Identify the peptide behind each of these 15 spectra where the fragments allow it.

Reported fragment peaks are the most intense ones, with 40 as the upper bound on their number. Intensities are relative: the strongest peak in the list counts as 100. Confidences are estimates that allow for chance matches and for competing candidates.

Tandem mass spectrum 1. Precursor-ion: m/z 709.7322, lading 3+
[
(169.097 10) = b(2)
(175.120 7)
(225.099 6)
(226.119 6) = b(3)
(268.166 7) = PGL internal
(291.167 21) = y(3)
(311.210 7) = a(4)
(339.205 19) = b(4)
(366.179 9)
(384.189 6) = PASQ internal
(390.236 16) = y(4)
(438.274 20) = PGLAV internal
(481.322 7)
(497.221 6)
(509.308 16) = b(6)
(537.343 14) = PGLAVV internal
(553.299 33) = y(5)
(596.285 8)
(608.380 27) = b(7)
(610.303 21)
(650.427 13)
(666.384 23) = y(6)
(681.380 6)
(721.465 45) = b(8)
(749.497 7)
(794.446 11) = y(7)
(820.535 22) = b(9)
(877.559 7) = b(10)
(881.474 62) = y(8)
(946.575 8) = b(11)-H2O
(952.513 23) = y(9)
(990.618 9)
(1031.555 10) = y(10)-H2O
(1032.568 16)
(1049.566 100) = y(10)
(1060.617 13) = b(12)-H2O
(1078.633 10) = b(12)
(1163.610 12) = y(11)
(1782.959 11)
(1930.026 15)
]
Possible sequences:
1. APGLAVVLVGSNPASQIYVGSK (98%)
Theoretical neutral mass: 2126.1736 Da
Explained intensity: 80%
From protein: Bifunctional protein FolD (folD, A0A427KPL3)

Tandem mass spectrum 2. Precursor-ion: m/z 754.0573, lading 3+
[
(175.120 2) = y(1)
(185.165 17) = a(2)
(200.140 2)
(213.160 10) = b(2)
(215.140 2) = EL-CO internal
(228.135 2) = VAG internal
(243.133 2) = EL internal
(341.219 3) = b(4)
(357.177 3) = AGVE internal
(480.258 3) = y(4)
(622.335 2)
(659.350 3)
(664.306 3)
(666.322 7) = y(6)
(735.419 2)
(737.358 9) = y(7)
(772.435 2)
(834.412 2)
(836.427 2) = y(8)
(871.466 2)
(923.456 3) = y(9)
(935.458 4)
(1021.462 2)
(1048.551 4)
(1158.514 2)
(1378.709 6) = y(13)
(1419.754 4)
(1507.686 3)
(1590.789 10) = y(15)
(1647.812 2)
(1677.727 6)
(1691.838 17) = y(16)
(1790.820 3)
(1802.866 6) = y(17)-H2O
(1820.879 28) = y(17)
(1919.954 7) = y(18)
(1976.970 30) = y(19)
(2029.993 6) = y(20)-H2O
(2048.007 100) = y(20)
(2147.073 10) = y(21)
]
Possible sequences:
1. IVAGVETPDRGELSVAGESFAR (99%)
Theoretical neutral mass: 2259.1495 Da
Explained intensity: 86%
From protein: Autoinducer 2 import ATP-binding protein LsrA (lsrA, A0A7H8UP73)

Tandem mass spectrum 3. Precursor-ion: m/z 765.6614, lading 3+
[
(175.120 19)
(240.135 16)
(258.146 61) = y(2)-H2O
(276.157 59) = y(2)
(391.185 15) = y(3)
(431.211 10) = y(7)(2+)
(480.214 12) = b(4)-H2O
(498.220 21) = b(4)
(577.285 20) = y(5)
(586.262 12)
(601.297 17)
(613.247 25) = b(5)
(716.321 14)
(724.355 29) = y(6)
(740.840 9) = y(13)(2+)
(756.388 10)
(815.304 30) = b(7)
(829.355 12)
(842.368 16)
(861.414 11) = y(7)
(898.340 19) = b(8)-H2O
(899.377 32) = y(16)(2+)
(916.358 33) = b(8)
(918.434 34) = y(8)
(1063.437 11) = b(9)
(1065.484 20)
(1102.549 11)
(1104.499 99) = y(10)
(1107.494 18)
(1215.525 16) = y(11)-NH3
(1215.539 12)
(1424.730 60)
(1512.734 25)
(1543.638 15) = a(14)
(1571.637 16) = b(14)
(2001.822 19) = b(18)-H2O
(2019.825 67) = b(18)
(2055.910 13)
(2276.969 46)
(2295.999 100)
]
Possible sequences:
1. [Gln->pyro-Glu]-QEKEDSDTFQGEGHFSVDEK (99%)
Theoretical neutral mass: 2293.9611 Da
Explained intensity: 61%

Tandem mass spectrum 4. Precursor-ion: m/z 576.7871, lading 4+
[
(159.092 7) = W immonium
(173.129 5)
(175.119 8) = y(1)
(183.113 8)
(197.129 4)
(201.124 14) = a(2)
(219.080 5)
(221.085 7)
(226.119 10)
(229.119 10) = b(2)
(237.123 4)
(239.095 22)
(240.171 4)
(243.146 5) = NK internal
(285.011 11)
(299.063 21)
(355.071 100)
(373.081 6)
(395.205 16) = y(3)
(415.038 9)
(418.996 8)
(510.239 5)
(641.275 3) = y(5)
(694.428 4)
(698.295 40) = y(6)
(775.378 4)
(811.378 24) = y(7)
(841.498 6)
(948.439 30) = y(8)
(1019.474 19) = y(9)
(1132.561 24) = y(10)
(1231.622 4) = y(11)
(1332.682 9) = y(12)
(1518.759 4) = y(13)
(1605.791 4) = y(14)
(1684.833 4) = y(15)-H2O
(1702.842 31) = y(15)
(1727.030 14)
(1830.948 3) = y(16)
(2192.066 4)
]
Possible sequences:
1. LDMNKPSWTVLAHIGMDGYR (99%)
Theoretical neutral mass: 2303.1191 Da
Explained intensity: 50%
From protein: DNA (cytosine-5-)-methyltransferase (HWQ14_02125, A0A7H8U9X6)

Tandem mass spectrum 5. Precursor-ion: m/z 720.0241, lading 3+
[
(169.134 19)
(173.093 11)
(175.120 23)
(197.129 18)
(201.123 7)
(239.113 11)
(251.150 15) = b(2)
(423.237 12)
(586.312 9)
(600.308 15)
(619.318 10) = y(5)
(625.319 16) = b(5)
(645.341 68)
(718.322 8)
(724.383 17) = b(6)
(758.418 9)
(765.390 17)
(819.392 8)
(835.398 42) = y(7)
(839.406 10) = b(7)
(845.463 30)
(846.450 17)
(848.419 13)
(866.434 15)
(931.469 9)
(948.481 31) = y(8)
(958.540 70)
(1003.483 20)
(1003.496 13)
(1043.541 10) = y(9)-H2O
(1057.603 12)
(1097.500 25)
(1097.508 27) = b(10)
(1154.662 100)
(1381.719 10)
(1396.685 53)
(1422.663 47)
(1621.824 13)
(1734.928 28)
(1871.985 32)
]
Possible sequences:
1. HLTC[Carbamidomethyl]LVDSNGLLSETGWQK (90%)
Theoretical neutral mass: 2157.0525 Da
Explained intensity: 19%

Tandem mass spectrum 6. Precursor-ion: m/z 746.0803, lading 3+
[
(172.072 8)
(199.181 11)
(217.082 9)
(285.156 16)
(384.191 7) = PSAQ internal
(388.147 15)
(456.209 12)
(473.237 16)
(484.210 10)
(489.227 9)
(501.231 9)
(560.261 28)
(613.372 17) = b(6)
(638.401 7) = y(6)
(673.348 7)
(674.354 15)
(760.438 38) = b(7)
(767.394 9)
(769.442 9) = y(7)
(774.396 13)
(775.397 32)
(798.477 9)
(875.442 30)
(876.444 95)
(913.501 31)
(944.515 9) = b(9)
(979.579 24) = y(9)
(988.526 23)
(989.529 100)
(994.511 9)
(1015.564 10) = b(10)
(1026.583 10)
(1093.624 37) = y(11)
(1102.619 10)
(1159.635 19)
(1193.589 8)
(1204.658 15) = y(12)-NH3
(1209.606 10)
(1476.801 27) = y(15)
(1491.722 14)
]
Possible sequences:
1. KLNSAVFPSAQGGPLMHVIAAK (90%)
Theoretical neutral mass: 2235.2198 Da
Explained intensity: 26%

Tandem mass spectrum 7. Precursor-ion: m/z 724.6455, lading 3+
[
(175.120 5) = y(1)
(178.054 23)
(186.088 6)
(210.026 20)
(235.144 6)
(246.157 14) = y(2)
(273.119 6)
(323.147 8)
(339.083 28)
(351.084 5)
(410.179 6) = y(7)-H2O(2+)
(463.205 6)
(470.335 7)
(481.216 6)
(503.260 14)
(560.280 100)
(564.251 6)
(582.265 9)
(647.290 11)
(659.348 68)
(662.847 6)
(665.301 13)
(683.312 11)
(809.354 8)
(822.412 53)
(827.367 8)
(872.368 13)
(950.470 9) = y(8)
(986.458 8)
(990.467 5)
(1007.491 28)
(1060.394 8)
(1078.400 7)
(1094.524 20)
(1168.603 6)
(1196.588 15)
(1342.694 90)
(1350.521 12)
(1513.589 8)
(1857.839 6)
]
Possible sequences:
1. TAGSGGTMAGC[Carbamidomethyl]SSPLC[Carbamidomethyl]WSASAR (60%)

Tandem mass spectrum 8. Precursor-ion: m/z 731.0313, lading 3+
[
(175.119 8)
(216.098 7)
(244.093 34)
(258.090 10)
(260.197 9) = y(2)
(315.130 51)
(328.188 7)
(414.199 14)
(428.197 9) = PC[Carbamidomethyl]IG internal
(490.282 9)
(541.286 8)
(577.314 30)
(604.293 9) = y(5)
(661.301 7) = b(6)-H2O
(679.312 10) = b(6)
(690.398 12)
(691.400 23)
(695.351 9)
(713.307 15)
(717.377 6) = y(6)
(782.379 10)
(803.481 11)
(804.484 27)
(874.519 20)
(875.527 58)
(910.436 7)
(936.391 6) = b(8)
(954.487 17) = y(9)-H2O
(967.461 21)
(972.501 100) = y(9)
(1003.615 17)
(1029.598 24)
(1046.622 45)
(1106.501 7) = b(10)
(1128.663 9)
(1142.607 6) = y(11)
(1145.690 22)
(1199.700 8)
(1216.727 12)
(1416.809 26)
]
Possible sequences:
1. LTEMGFPC[Carbamidomethyl]IGLPGTIDNDIK (90%)
Theoretical neutral mass: 2190.0701 Da
Explained intensity: 25%
From protein: ATP-dependent 6-phosphofructokinase (pfkA, Q9Z6C3)

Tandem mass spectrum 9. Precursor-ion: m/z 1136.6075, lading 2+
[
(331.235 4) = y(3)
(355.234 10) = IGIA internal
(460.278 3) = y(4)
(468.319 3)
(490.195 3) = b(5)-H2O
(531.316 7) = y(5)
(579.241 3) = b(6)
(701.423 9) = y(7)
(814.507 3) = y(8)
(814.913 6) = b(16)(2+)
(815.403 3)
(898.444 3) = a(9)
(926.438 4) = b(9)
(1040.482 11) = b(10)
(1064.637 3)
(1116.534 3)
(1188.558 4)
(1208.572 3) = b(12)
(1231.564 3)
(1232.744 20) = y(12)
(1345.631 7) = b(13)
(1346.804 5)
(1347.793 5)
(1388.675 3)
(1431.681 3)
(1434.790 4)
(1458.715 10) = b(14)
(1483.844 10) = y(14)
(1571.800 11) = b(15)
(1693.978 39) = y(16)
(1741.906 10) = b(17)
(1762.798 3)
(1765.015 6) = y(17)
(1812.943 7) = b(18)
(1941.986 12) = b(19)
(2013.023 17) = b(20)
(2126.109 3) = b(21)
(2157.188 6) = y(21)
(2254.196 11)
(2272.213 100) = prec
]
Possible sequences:
1. DSASFAPLHNPAHLIGIAEALK (99%)
Theoretical neutral mass: 2271.2012 Da
Explained intensity: 86%
From protein: Acetate kinase (ackA, A0ABD0BSG2)

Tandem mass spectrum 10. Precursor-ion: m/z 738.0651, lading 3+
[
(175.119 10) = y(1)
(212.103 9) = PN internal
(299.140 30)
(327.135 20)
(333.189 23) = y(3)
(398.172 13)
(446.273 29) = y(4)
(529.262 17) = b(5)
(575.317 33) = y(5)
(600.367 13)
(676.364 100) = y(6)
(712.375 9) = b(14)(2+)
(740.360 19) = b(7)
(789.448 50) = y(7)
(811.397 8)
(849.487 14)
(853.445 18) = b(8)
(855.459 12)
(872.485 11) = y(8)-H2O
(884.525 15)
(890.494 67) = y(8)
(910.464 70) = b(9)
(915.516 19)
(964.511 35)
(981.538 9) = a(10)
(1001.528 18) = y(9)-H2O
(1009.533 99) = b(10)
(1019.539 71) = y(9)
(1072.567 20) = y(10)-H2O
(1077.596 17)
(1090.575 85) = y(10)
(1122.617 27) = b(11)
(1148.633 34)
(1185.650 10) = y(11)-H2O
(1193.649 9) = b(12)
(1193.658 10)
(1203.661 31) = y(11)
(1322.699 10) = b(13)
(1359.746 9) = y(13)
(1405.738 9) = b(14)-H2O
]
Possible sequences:
1. VKEGDPNIGVIAETLTELGTR (99%)
Theoretical neutral mass: 2211.1747 Da
Explained intensity: 78%

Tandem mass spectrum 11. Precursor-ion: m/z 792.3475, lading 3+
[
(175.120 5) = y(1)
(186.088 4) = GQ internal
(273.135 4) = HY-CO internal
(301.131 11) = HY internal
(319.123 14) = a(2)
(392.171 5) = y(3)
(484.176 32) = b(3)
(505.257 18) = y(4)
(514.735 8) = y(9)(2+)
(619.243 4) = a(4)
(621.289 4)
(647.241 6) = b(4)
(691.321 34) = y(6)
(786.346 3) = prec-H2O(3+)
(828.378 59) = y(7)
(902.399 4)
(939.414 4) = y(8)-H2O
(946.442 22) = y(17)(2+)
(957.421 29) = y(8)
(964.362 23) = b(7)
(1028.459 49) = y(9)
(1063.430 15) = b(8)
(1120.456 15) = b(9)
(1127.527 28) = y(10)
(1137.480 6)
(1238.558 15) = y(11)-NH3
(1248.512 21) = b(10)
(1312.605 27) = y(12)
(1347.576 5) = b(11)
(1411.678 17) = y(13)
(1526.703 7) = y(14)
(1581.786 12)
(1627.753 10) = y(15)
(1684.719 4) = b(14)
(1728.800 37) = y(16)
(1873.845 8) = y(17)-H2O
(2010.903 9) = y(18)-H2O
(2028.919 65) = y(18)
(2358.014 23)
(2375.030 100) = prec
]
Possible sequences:
1. C[Carbamidomethyl]WHYTTDVGQVAEHADIC[Carbamidomethyl]GR (99%)
Theoretical neutral mass: 2374.0219 Da
Explained intensity: 94%
From protein: Isoleucine--tRNA ligase (ileS, A0A7H8U9I7)

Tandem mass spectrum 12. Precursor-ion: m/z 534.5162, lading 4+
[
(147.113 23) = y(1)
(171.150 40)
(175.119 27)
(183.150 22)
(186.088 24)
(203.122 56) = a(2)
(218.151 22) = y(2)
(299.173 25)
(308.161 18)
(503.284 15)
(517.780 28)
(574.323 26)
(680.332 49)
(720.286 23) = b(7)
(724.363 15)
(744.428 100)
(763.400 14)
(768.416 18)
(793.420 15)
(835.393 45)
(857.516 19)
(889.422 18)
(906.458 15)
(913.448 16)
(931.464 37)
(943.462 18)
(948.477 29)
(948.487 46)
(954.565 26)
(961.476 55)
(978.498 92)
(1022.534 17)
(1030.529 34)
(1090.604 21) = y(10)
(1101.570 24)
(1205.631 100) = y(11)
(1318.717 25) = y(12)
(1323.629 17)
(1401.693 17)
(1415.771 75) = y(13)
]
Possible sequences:
1. MVGTTDDPIDSLEHHAVVAK (90%)
Theoretical neutral mass: 2134.0365 Da
Explained intensity: 26%
From protein: Uronate isomerase (uxaC, A0A7H8UCS0)

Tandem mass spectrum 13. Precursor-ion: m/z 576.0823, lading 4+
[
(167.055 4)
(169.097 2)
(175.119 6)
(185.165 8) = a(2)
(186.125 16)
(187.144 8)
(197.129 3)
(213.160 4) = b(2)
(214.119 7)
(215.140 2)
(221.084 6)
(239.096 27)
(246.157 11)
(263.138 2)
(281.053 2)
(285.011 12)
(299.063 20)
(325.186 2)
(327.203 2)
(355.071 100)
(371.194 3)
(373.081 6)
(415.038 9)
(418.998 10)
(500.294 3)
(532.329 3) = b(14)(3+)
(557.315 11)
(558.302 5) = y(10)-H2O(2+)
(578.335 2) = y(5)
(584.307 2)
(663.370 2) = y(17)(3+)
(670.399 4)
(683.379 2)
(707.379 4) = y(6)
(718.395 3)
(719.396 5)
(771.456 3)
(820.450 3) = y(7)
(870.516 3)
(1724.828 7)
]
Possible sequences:
1. VLTLQELKDKLEAIEGVQFK (90%)
Theoretical neutral mass: 2300.2991 Da
Explained intensity: 9%

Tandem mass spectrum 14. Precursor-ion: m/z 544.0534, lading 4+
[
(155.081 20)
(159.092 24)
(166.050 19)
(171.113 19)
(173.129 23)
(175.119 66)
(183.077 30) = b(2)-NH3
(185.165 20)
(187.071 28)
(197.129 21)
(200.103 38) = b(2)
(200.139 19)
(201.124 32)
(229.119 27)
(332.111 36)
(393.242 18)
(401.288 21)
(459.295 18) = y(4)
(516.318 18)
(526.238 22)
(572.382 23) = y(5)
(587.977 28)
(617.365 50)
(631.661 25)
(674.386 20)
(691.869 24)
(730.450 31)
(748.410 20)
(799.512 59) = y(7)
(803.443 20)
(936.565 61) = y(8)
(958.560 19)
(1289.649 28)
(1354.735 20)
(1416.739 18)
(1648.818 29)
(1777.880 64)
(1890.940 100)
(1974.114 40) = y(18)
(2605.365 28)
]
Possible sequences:
1. AQAAHQM[Oxidation]ASLVLHNILAQIK (90%)
Theoretical neutral mass: 2172.1837 Da
Explained intensity: 22%
From protein: NAD(P)/FAD-dependent oxidoreductase (HWQ14_18750, A0A7H8ULK2)

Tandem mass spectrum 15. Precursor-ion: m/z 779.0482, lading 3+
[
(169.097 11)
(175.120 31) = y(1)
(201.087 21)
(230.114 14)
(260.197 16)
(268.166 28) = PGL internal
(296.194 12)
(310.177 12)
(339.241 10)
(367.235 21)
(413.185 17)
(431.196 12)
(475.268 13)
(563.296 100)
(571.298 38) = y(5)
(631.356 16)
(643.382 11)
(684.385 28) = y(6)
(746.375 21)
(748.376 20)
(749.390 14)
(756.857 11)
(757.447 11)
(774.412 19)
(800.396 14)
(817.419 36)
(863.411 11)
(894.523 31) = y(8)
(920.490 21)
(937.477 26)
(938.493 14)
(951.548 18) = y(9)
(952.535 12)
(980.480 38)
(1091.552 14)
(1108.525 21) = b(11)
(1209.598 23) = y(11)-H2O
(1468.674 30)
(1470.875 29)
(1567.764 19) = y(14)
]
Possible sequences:
1. VGPGLDQTPENEM[Oxidation]GPLISTAHR (90%)
Theoretical neutral mass: 2334.1274 Da
Explained intensity: 27%
From protein: methylmalonate-semialdehyde dehydrogenase (CoA acylating) (HWQ14_11320, A0A7H8UEF7)

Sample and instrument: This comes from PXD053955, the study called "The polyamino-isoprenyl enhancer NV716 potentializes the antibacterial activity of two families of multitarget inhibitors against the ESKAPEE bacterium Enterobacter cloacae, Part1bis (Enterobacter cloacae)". The sample is from Enterobacter cloacae. Digestion protease: trypsin. For these measurements the instrument was Q Exactive Plus. Note that fragments of known charge are reported as if singly charged.